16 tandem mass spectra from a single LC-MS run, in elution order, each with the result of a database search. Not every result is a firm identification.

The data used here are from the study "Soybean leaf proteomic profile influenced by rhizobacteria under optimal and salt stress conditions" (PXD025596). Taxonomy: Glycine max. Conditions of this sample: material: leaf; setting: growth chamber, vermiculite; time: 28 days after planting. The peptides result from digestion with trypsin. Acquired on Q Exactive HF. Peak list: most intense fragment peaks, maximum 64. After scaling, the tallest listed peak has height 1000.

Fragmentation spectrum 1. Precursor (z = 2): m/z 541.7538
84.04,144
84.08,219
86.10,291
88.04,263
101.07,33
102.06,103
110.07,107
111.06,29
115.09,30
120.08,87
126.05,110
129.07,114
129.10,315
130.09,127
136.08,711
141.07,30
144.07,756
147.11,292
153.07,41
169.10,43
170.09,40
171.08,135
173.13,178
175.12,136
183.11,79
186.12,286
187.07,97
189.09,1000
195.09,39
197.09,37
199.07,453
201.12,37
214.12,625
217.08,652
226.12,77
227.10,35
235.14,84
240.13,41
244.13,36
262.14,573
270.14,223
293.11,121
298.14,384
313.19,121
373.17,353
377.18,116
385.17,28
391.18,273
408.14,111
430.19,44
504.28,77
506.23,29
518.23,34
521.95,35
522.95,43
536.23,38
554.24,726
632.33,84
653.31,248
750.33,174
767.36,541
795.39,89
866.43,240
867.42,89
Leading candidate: DTVNVYEDK
Confidence in the match: near certain
Peak identities: y1 147.11, y2 262.14, y3 391.18, y4 554.24, y5 653.31, y6 767.36, y7 866.43, b2 217.08, b4 430.19, y1-18 129.10, y1-17 130.09, y2-18 244.13, y3-18 373.17, y4-18 536.23, y6-17 750.33, b2-18 199.07, b3-18 298.14, a1 88.04, a2 189.09, TV-28 internal 173.13, TV-18 internal 183.11, VN-28 internal 186.12, TV internal 201.12, VN internal 214.12, YE internal 293.11, VNV internal 313.19, NVY internal 377.18, YED internal 408.14, NVYE internal 506.23, E-18 immonium 84.04, K-17 immonium 84.08, E immonium 102.06, Y immonium 136.08

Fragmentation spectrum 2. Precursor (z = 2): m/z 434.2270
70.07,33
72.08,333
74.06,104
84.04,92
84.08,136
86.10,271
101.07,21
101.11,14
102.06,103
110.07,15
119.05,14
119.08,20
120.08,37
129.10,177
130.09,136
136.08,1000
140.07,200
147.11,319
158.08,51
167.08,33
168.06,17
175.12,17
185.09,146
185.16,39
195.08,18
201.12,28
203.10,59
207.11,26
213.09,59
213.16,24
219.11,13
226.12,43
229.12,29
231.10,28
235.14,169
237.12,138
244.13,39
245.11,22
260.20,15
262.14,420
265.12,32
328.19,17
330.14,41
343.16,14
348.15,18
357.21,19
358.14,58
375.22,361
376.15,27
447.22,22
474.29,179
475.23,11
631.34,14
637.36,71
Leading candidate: ETYVLDK
Confidence in the match: near certain
Peak identities: y1 147.11, y2 262.14, y3 375.22, y4 474.29, y5 637.36, b2 231.10, y1-18 129.10, y1-17 130.09, y2-18 244.13, y2-17 245.11, y3-18 357.21, b2-18 213.09, b3-18 376.15, a1 102.06, a2 203.10, VL-28 internal 185.16, LD-28 internal 201.12, VL internal 213.16, LD internal 229.12, TY-28 internal 237.12, TY internal 265.12, VLD internal 328.19, V immonium 72.08, T immonium 74.06, E-18 immonium 84.04, K-17 immonium 84.08, L/I immonium 86.10, K immonium 101.11, Y immonium 136.08

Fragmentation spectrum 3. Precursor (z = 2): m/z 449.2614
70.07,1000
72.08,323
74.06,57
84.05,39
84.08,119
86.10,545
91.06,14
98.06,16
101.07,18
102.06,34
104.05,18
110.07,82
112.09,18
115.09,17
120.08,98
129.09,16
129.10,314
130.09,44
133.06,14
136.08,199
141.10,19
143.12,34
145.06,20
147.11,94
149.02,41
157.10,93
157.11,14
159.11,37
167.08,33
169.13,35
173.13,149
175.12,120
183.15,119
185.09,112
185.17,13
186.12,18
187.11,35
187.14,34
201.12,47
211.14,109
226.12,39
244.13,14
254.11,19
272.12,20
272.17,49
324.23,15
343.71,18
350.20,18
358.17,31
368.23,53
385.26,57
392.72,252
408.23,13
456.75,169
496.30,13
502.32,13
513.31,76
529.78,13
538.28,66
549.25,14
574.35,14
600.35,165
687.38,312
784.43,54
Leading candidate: LPSSGAPLR
Confidence in the match: near certain
Peak identities: y1 175.12, y3 385.26, y5 513.31, y6 600.35, y7 687.38, y8 784.43, y8^2 392.72, b2 211.14, y1-18 157.11, y3-17 368.23, a2 183.15, SG internal 145.06, PS-28 internal 157.10, PS-18 internal 167.08, PS internal 185.09, GAP internal 226.12, PSS-18 internal 254.11, PSS internal 272.12, P immonium 70.07, L/I immonium 86.10, R-17 immonium 112.09

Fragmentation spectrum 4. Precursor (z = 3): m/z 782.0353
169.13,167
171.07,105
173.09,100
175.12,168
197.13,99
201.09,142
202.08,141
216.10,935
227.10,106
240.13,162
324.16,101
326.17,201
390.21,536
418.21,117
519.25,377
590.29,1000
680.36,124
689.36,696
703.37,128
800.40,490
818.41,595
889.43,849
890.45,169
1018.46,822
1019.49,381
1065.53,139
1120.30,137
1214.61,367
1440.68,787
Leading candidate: TNNSETEKPEPVEAEVAESQR
Confidence in the match: near certain
Peak identities: y1 175.12, y3 390.21, y4 519.25, y5 590.29, y6 689.36, y7 818.41, y8 889.43, y9 1018.46, y11 1214.61, y13 1440.68, b2 216.10, y7-18 800.40, PV-28 internal 169.13, EA-28 internal 173.09, PV internal 197.13, EA internal 201.09, NS internal 202.08, PE internal 227.10, PEP internal 324.16, EPV internal 326.17

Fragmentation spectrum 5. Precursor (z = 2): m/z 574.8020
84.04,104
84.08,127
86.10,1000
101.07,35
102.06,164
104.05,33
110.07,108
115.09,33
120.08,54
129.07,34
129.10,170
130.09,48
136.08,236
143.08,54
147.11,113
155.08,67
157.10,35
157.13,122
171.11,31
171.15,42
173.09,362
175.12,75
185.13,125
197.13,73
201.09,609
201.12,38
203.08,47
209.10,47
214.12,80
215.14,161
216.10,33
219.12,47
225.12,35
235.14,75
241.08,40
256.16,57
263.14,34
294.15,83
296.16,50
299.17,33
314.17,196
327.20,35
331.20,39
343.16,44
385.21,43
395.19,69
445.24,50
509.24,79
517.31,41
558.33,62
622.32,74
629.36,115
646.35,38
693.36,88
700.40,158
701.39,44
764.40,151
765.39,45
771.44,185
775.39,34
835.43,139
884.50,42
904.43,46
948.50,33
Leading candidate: AEIAAALNTM(ox)K
Confidence in the match: near certain
Peak identities: y1 147.11, y2 294.15, y3 395.19, y4 509.24, y5 622.32, y6 693.36, y7 764.40, y8 835.43, b2 201.09, b3 314.17, b4 385.21, y1-18 129.10, y1-17 130.09, y3-64 331.20, y4-64 445.24, y5-64 558.33, y6-64 629.36, y7-64 700.40, y8-64 771.44, b3-18 296.16, a2 173.09, AA-28 internal 115.09, AA internal 143.08, IA-28 internal 157.13, IA internal 185.13, AAA internal 214.12, NT internal 216.10, IAA internal 256.16, ALN internal 299.17, IAAA internal 327.20, E-18 immonium 84.04, K-17 immonium 84.08, L/I immonium 86.10, E immonium 102.06, M immonium 104.05

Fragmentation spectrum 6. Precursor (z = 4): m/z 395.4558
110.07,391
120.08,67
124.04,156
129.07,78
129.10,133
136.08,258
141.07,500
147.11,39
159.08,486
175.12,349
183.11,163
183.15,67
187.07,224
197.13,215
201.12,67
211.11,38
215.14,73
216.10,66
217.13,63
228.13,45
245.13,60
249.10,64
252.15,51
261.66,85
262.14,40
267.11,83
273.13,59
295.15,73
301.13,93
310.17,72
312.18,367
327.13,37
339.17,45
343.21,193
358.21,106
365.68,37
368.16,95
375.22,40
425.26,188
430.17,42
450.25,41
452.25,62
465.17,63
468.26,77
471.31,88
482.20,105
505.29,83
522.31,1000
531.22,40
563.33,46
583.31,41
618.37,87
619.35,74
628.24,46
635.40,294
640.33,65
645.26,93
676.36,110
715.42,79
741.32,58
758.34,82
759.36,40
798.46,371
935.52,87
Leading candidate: GEINTEHYLPIHR
Confidence in the match: near certain
Peak identities: y1 175.12, y2 312.18, y3 425.26, y4 522.31, y4^2 261.66, y5 635.40, y6 798.46, y7 935.52, y7^2 468.26, y9^2 583.31, y10^2 640.33, b2 187.07, y2-17 295.15, y4-17 505.29, y5-17 618.37, a2 159.08, NT internal 216.10, IN internal 228.13, EH-18 internal 249.10, EH internal 267.11, HY-28 internal 273.13, HY internal 301.13, TEH internal 368.16, EHY internal 430.17, NTEH internal 482.20, TEHY internal 531.22, H immonium 110.07, Y immonium 136.08

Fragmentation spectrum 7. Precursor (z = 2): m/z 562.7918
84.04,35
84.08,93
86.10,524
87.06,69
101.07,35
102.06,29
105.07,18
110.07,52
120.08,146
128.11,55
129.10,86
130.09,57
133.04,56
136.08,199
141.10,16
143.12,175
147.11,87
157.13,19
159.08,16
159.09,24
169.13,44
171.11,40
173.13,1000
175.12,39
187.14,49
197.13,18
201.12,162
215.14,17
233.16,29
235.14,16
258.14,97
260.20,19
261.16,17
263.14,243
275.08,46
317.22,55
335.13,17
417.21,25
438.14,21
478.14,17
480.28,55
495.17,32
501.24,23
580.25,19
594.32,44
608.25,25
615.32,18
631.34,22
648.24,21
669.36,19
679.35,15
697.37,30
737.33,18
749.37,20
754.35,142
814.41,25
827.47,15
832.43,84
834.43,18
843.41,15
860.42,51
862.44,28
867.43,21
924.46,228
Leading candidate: SIGIC(cam)NYGIK
Confidence in the match: near certain
Peak identities: y1 147.11, y2 260.20, y3 317.22, y4 480.28, y5 594.32, y6 754.35, y8 924.46, b2 201.12, b3 258.14, y1-18 129.10, y1-17 130.09, y6-17 737.33, a2 173.13, IG-28 internal 143.12, IG internal 171.11, C(cam)N internal 275.08, NYG internal 335.13, C(cam)NY internal 438.14, C(cam)NYG internal 495.17, K-17 immonium 84.08, L/I immonium 86.10, N immonium 87.06, C(cam) immonium 133.04, Y immonium 136.08

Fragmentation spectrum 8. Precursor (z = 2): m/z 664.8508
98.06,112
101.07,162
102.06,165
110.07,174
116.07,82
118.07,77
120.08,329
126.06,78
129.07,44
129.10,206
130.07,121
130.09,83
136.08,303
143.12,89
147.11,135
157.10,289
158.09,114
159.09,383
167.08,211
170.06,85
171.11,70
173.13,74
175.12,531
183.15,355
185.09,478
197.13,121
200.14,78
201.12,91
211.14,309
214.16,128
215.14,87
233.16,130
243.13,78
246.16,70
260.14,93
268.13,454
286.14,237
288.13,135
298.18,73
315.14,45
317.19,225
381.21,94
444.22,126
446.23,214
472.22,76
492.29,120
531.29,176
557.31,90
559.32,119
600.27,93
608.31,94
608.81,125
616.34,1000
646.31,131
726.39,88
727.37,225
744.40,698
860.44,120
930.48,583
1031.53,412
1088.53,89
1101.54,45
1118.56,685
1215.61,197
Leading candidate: IPSTWQGIEAAR
Confidence in the match: near certain
Peak identities: y1 175.12, y2 246.16, y3 317.19, y4 446.23, y5 559.32, y6 616.34, y7 744.40, y8 930.48, y9 1031.53, y10 1118.56, y11 1215.61, y11^2 608.31, b2 211.14, b3 298.18, y1-17 158.09, y7-18 726.39, y7-17 727.37, y10-17 1101.54, b4-18 381.21, a2 183.15, GI-28 internal 143.12, PS-28 internal 157.10, PS-18 internal 167.08, GI internal 171.11, PS internal 185.09, IE-28 internal 215.14, IE internal 243.13, TW-28 internal 260.14, PST-18 internal 268.13, PST internal 286.14, TW internal 288.13, WQ internal 315.14, PSTW internal 472.22, PSTWQ internal 600.27, Q immonium 101.07, E immonium 102.06, W immonium 159.09, y11^2 iso1 608.81

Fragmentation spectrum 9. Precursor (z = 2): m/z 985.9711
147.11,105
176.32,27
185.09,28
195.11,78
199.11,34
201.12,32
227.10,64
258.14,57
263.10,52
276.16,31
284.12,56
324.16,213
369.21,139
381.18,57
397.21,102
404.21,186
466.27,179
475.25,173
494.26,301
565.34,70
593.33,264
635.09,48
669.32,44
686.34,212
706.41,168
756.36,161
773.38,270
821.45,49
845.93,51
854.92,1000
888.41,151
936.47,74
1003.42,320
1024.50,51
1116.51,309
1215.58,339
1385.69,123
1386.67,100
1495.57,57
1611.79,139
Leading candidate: FDPPEGIVIDDSPNAGAEK
Confidence in the match: near certain
Peak identities: y1 147.11, y2 276.16, y4 404.21, y5 475.25, y7 686.34, y8 773.38, y9 888.41, y10 1003.42, y11 1116.51, y12 1215.58, y14 1385.69, y16 1611.79, y17^2 854.92, b2 263.10, b7 756.36, y2-18 258.14, y7-17 669.32, y17-18^2 845.93, SP internal 185.09, PP internal 195.11, PE-28 internal 199.11, PE internal 227.10, PEG internal 284.12, PPE internal 324.16, PPEG internal 381.18, PEGI internal 397.21, PPEGI internal 494.26, PPEGIV internal 593.33

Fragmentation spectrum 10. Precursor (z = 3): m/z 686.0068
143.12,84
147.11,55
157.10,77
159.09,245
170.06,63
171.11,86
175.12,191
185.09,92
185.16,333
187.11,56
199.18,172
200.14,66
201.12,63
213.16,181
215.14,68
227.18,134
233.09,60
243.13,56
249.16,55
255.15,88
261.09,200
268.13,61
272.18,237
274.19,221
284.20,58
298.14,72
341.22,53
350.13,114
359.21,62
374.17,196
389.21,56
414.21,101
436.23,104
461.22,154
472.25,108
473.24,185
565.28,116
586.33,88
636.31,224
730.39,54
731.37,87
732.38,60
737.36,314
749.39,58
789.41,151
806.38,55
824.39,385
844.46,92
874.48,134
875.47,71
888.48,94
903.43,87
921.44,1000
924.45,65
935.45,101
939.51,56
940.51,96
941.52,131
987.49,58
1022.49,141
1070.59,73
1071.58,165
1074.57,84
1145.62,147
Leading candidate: IVMELYADVTPSTAENFR
Confidence in the match: near certain
Peak identities: y1 175.12, y3 436.23, y4 565.28, y5 636.31, y6 737.36, y7 824.39, y8 921.44, y8^2 461.22, y9 1022.49, b2 213.16, b4 473.24, b5 586.33, b6 749.39, b8 935.45, y7-18 806.38, y8-18 903.43, b6-18 731.37, a2 185.16, PS-28 internal 157.10, PS internal 185.09, VT internal 201.12, EL-28 internal 215.14, ME-28 internal 233.09, EL internal 243.13, ME internal 261.09, YAD internal 350.13, MEL internal 374.17

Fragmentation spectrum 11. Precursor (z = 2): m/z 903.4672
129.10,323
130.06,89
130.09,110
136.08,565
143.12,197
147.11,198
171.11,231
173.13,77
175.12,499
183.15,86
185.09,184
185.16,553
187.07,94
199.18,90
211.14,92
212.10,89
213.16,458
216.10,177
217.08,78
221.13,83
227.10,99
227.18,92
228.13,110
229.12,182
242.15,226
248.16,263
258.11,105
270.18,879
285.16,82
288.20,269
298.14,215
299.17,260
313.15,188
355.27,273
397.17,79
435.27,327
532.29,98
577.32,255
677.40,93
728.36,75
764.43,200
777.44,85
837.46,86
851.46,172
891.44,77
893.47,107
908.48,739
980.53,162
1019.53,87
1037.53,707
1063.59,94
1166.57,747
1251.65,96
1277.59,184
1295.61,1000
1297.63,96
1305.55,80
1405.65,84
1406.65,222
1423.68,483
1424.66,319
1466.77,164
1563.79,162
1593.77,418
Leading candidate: VLGLQEEEGSSLEFLR
Confidence in the match: near certain
Peak identities: y1 175.12, y2 288.20, y3 435.27, y5 677.40, y6 764.43, y7 851.46, y8 908.48, y9 1037.53, y10 1166.57, y11 1295.61, y12 1423.68, y14 1593.77, b2 213.16, b3 270.18, y9-18 1019.53, y11-18 1277.59, y12-18 1405.65, y12-17 1406.65, a2 185.16, LG-28 internal 143.12, LG internal 171.11, EG internal 187.07, LQ internal 242.15, QE internal 258.11, GLQ internal 299.17

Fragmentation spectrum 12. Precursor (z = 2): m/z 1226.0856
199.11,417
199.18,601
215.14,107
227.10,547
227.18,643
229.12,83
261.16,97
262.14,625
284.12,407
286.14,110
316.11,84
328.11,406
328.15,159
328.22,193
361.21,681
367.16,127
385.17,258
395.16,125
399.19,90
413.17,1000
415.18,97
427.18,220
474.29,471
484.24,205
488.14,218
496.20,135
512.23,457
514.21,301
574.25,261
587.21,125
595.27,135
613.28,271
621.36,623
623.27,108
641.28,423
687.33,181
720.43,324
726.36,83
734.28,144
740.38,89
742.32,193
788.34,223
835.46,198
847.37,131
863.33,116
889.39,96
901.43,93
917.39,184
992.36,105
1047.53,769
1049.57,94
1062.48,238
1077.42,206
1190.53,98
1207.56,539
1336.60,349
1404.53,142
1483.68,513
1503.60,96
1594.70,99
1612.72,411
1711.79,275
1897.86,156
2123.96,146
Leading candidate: LITPEGEVEFEC(cam)PDDVFIVDK
Confidence in the match: near certain
Peak identities: y2 262.14, y3 361.21, y4 474.29, y5 621.36, y6 720.43, y7 835.46, y9 1047.53, y10 1207.56, y11 1336.60, y12 1483.68, y13 1612.72, y14 1711.79, y16 1897.86, y18 2123.96, y18^2 1062.48, b2 227.18, b3 328.22, b7 740.38, y10-17 1190.53, y13-18 1594.70, a2 199.18, TP internal 199.11, IT internal 215.14, PE internal 227.10, EV internal 229.12, FI internal 261.16, PEG internal 284.12, GEV internal 286.14, EGE internal 316.11, PDD internal 328.11, TPE internal 328.15, TPEG internal 385.17, PEGE internal 413.17, EGEV internal 415.18, PDDV internal 427.18, C(cam)PDD internal 488.14, PEGEV internal 512.23, PDDVF internal 574.25, PEGEVE internal 641.28, PDDVFI internal 687.33

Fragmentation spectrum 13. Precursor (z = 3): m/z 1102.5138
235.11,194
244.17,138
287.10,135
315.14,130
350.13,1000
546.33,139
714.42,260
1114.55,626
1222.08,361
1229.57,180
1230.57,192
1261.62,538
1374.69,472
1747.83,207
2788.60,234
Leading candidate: SFDLSWQFYGDNVGDTVLFGDNNPASSKPK
Confidence in the match: very likely
Peak identities: y2 244.17, y5 546.33, y7 714.42, y11 1114.55, y12 1261.62, y13 1374.69, b2 235.11, b3 350.13, GDN internal 287.10, WQ internal 315.14

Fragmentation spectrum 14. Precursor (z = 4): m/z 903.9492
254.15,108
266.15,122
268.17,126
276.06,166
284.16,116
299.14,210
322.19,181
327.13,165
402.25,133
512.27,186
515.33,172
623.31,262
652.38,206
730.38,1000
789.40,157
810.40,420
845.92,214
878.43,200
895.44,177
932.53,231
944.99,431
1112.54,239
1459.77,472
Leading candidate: YYPSVVELASNC(cam)DILVVAC(cam)PLTEETHHIINR
Confidence in the match: very likely
Peak identities: y3 402.25, y4 515.33, y5 652.38, y12 1459.77, y12^2 730.38, y13^2 810.40, y14^2 845.92, y16^2 944.99, b2 327.13, a2 299.14, PSV-18 internal 266.15, C(cam)D internal 276.06, PSV internal 284.16, PSVVE internal 512.27

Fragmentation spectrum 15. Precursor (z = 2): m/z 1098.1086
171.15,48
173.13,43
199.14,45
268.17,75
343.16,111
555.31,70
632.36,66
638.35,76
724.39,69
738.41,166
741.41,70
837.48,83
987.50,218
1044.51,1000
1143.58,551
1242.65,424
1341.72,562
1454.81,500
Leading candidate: VVSIDNLLVVVGPEEALLC(cam)R
Confidence in the match: very likely
Peak identities: y5 632.36, y8 987.50, y9 1044.51, y10 1143.58, y11 1242.65, y12 1341.72, y13 1454.81, b2 199.14, b7 741.41, b3-18 268.17, b7-17 724.39, b8-17 837.48, a2 171.15, IDN internal 343.16

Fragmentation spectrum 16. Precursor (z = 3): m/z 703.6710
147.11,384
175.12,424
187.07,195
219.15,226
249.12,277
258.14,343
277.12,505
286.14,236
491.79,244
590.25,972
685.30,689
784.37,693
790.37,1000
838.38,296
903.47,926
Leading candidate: EFLHVDDLADAVVFMMEK
Confidence in the match: toss-up
Peak identities: y1 147.11, y5 685.30, y6 784.37, b2 277.12, y2-18 258.14, b7-18 838.38, a2 249.12, AD internal 187.07, DAV internal 286.14